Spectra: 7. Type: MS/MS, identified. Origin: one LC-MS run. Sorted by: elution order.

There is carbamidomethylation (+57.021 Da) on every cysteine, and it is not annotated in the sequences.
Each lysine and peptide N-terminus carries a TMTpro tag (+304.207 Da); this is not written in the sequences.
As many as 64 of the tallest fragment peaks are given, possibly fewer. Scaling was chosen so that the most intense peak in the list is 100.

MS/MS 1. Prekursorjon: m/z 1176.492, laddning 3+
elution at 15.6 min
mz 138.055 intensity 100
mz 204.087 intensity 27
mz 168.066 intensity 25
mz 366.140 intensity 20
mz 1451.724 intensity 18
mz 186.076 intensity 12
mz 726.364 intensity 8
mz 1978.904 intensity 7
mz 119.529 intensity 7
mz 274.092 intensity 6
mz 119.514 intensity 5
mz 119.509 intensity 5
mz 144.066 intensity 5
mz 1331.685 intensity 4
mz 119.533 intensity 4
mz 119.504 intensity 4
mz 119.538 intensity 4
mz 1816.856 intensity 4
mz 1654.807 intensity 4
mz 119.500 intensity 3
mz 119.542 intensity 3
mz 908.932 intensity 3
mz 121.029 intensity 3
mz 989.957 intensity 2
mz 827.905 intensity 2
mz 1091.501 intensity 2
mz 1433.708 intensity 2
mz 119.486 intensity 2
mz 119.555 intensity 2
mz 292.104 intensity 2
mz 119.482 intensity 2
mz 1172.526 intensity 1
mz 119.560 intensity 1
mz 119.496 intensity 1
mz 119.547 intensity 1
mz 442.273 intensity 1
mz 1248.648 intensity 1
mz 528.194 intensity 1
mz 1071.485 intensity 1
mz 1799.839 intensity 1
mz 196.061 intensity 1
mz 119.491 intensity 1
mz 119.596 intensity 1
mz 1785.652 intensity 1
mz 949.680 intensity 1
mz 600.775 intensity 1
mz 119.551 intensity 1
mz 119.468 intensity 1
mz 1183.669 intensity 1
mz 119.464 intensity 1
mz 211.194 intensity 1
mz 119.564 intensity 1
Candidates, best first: {"HTCN(+1913.68)ECGK": "90%"}
Share of listed intensity explained: 66%
Matched peaks: 1071.485 y6, 1172.526 y7, 442.273 b1, 138.055 oxonium HexNAc fragment, 144.066 oxonium HexNAc fragment, 168.066 oxonium HexNAc-2H2O, 186.076 oxonium HexNAc-H2O, 204.087 oxonium HexNAc, 274.092 oxonium NeuAc-H2O, 292.104 oxonium NeuAc, 366.140 oxonium HexHexNAc, 528.194 oxonium Hex2HexNAc, 908.932 Y1^2, 1091.501 Y3^2, 1816.856 Y1

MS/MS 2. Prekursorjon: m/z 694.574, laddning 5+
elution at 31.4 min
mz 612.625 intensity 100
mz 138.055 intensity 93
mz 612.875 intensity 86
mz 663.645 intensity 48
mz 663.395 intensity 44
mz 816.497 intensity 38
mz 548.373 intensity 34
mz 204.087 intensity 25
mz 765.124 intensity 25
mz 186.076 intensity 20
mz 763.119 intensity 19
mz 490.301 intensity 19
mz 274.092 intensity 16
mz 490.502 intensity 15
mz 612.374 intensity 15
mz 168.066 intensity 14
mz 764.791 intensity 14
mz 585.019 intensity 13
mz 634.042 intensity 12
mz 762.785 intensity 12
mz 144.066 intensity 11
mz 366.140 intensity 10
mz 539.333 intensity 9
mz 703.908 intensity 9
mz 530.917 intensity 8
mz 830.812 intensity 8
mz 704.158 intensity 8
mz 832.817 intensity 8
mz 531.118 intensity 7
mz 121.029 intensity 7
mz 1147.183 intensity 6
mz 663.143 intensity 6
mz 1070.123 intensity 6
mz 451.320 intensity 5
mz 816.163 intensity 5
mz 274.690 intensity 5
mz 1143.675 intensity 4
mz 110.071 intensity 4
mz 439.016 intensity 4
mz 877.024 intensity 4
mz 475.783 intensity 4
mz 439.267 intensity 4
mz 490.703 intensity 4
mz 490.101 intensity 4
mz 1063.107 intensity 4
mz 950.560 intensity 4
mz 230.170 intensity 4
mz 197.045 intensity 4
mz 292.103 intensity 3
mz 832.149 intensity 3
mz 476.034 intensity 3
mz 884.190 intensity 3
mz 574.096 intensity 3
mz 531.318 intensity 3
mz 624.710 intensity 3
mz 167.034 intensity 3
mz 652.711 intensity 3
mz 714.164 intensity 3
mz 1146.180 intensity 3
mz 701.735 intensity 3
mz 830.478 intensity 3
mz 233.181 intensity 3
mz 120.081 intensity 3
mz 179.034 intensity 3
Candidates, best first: {"KEESTKHFPK with O-linked sugar of composition HexNAc2Hex2NeuAc1 (+1021.360 Da); the site is not settled": "90%"}
Matched peaks: 451.320 y1, 548.373 y2, 274.690 y2^2, 539.333 b6^3, 877.024 b7^2, 585.019 b7^3, 950.560 b8^2, 634.042 b8^3, 138.055 oxonium HexNAc fragment, 144.066 oxonium HexNAc fragment, 168.066 oxonium HexNAc-2H2O, 186.076 oxonium HexNAc-H2O, 204.087 oxonium HexNAc, 274.092 oxonium NeuAc-H2O, 292.103 oxonium NeuAc, 366.140 oxonium HexHexNAc, 490.301 Y0^5, 530.917 Y1^5, 612.625 Y0^4, 663.395 Y1^4, 816.497 Y0^3, 884.190 Y1^3, 110.071 immonium H, 120.081 immonium F, 490.502 Y0^5 isotope, 490.703 Y0^5 2nd isotope, 531.118 Y1^5 isotope, 531.318 Y1^5 2nd isotope, 612.875 Y0^4 isotope, 663.645 Y1^4 isotope

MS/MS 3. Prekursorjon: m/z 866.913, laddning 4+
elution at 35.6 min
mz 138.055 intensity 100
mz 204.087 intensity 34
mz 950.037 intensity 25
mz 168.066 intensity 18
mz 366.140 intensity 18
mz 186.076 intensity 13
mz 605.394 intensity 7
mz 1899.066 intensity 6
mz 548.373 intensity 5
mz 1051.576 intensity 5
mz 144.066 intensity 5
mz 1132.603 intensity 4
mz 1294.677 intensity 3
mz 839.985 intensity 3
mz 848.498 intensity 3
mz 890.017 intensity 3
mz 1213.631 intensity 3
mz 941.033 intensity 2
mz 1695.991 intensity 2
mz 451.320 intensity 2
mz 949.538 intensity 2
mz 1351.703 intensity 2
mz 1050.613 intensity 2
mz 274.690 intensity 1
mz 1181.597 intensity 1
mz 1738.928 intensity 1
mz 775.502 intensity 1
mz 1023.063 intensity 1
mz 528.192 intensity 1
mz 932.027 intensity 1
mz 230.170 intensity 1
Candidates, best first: {"NN(+1768.64)ITSSGIGPK": "90%"}
Share of listed intensity explained: 93%
Matched peaks: 451.320 y1, 548.373 y2, 274.690 y2^2, 605.394 y3, 775.502 y5, 1050.613 y8, 138.055 oxonium HexNAc fragment, 144.066 oxonium HexNAc fragment, 168.066 oxonium HexNAc-2H2O, 186.076 oxonium HexNAc-H2O, 204.087 oxonium HexNAc, 366.140 oxonium HexHexNAc, 528.192 oxonium Hex2HexNAc, 848.498 Y0^2, 950.037 Y1^2, 1023.063 Y1+Fuc^2, 1051.576 Y2^2, 1132.603 Y3^2, 1213.631 Y4^2, 1695.991 Y0, 1899.066 Y1

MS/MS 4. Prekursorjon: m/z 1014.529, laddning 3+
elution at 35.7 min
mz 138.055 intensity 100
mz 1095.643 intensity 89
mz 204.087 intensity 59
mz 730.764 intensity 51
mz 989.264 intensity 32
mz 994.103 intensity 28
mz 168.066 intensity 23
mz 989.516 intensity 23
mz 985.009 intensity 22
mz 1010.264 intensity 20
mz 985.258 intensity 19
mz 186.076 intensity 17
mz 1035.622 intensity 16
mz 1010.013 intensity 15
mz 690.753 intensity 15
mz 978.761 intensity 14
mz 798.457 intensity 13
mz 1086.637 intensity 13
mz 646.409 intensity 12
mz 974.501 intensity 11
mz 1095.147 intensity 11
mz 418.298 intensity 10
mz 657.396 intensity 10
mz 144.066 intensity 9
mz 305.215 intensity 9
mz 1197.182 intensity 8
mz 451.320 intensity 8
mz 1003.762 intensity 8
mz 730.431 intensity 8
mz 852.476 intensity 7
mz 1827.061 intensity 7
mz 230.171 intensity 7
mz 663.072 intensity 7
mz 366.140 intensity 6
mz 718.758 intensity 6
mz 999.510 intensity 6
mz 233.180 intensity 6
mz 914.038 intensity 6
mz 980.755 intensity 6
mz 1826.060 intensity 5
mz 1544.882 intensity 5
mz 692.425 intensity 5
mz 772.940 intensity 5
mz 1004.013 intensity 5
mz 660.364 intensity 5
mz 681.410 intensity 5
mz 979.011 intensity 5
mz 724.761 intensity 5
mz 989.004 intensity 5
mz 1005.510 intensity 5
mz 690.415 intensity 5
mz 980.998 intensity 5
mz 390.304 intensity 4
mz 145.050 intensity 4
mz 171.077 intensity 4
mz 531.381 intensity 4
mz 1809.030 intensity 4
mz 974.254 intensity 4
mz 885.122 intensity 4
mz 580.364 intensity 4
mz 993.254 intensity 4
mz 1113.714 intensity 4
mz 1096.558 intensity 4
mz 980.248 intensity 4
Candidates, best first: {"LIDNN(+1054.37)KTEK": "90%"}
Share of listed intensity explained: 56%
Matched peaks: 451.320 y1, 580.364 y2, 681.410 y3, 1113.714 y4, 418.298 b1, 531.381 b2, 646.409 b3, 390.304 a1, 138.055 oxonium HexNAc fragment, 144.066 oxonium HexNAc fragment, 168.066 oxonium HexNAc-2H2O, 186.076 oxonium HexNAc-H2O, 204.087 oxonium HexNAc, 366.140 oxonium HexHexNAc, 663.072 Y0^3, 730.764 Y1^3, 798.457 Y2^3, 852.476 Y3^3, 994.103 Y0^2, 1095.643 Y1^2, 1197.182 Y2^2, 305.215 tag ion

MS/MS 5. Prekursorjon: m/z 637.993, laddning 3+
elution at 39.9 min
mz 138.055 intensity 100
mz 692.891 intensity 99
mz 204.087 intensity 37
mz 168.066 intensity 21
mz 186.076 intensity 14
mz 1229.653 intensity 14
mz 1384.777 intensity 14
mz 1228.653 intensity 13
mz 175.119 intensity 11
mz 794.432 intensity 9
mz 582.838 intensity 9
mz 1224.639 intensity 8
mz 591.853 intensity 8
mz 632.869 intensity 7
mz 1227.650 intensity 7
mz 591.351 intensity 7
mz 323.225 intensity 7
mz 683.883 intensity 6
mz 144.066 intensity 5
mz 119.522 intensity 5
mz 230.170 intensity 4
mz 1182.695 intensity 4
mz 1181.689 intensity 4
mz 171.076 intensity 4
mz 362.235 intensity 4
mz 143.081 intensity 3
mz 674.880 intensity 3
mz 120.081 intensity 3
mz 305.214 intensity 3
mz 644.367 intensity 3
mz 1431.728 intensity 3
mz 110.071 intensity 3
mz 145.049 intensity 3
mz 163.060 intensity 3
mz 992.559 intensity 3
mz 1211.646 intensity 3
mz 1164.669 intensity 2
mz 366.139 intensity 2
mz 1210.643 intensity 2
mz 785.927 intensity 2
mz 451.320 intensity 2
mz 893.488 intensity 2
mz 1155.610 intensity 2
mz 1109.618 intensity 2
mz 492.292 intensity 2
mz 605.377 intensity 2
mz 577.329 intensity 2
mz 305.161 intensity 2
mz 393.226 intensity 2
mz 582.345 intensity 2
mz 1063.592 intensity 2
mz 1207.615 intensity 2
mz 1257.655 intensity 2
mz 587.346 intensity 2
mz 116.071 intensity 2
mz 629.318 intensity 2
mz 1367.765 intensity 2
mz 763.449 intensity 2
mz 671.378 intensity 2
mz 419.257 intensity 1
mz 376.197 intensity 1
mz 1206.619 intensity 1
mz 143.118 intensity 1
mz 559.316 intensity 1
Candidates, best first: {"N(+730.26)GTLVAFR": "90%"}
Share of listed intensity explained: 71%
Matched peaks: 175.119 y1, 393.226 y3, 492.292 y4, 605.377 y5, 763.449 y7, 419.257 b1, 577.329 b3, 305.161 y2-17, 376.197 y3-17, 559.316 b3-18, 138.055 oxonium HexNAc fragment, 144.066 oxonium HexNAc fragment, 168.066 oxonium HexNAc-2H2O, 186.076 oxonium HexNAc-H2O, 204.087 oxonium HexNAc, 366.139 oxonium HexHexNAc, 591.351 Y0^2, 692.891 Y1^2, 794.432 Y2^2, 1181.689 Y0, 1384.777 Y1, 120.081 immonium F, 305.214 tag ion, 591.853 Y0^2 isotope, 1182.695 Y0 isotope

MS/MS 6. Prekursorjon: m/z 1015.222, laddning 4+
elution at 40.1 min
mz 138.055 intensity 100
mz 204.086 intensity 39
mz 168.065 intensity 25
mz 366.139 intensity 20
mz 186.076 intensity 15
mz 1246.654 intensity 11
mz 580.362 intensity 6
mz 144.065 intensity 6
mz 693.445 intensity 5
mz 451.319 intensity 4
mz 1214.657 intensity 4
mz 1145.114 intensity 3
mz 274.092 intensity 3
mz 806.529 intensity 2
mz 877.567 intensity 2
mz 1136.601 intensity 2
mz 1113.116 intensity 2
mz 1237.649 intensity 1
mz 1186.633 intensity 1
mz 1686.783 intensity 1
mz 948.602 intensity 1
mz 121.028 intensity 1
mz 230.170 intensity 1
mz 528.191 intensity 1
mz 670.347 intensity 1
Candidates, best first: {"ETNTTSQM(+15.99)QAALLEK carrying about 1769 Da of N-glycan of unsettled composition": "90%"}
Matched peaks: 451.319 y1, 580.362 y2, 693.445 y3, 806.529 y4, 877.567 y5, 948.602 y6, 138.055 oxonium HexNAc fragment, 144.065 oxonium HexNAc fragment, 168.065 oxonium HexNAc-2H2O, 186.076 oxonium HexNAc-H2O, 204.086 oxonium HexNAc, 366.139 oxonium HexHexNAc, 528.191 oxonium Hex2HexNAc, 1145.114 Y0^2, 1246.654 Y1^2

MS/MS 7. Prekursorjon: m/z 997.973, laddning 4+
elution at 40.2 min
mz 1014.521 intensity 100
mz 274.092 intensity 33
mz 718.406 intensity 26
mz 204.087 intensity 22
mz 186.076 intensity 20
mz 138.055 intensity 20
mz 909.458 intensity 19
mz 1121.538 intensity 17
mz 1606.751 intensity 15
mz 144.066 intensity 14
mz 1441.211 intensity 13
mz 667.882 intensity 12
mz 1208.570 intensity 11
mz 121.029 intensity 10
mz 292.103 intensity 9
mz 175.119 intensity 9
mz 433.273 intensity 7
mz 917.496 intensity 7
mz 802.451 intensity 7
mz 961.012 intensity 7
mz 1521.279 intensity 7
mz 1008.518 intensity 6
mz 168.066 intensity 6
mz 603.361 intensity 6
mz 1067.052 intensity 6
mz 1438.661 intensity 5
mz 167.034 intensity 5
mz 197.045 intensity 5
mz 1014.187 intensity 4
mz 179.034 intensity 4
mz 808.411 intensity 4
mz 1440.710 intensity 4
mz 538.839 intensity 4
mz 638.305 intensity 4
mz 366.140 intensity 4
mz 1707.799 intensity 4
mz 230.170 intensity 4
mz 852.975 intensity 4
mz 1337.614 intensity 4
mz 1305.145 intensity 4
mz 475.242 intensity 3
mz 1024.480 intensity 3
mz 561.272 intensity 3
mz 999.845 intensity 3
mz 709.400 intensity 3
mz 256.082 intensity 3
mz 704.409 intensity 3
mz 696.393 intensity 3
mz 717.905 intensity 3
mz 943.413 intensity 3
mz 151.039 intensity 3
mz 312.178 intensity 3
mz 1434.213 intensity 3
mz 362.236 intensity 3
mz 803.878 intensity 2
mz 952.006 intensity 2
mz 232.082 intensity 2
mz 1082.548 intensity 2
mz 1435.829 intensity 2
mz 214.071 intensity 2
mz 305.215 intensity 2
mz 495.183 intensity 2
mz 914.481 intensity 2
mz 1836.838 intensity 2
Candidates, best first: {"GAPNKEETPATESPDTGLYYHR and O-linked sugar of composition HexNAc1Hex1NeuAc2 (+947.323 Da), position not fixed by the fragments": "90%"}
Matched peaks: 175.119 y1, 312.178 y2, 475.242 y3, 638.305 y4, 808.411 y6, 909.458 y7, 1024.480 y8, 1121.538 y9, 561.272 y9^2, 1208.570 y10, 1337.614 y11, 1438.661 y12, 1606.751 y14, 803.878 y14^2, 1707.799 y15, 1836.838 y16, 1305.145 y20^2, 362.236 b1, 433.273 b2, 538.839 b5^2, 603.361 b6^2, 667.882 b7^2, 718.406 b8^2, 802.451 b10^2, 852.975 b11^2, 917.496 b12^2, 961.012 b13^2, 1067.052 b15^2, 1434.213 b21^2, 709.400 b8-18^2, 952.006 b13-18^2, 138.055 oxonium HexNAc fragment, 144.066 oxonium HexNAc fragment, 168.066 oxonium HexNAc-2H2O, 186.076 oxonium HexNAc-H2O, 204.087 oxonium HexNAc, 274.092 oxonium NeuAc-H2O, 292.103 oxonium NeuAc, 366.140 oxonium HexHexNAc, 1014.521 Y0^3, 1521.279 Y0^2, 305.215 tag ion

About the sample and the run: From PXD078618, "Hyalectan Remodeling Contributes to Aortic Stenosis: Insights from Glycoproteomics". Species: Homo sapiens. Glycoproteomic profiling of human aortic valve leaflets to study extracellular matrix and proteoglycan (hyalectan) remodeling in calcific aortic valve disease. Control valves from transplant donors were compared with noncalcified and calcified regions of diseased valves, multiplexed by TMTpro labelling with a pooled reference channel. Guanidine HCl extracts of valve leaflets; reduction, alkylation, trypsin/LysC digestion, C18 cleanup, TMTpro 16plex labelling, HILIC-Z glycopeptide enrichment into 16 fractions; nanoLC C18 on Orbitrap Ascend with HCD-alt-EThcD. Sample details: material: aortic valve leaflet; extract: guanidine HCl extract, glycopeptide enriched (HILIC-Z); multiplexed groups: control valve, noncalcified and calcified regions of diseased valve, pooled reference. The proteins were cleaved with trypsin. Instrument: Orbitrap Ascend (fragmentation by HCD).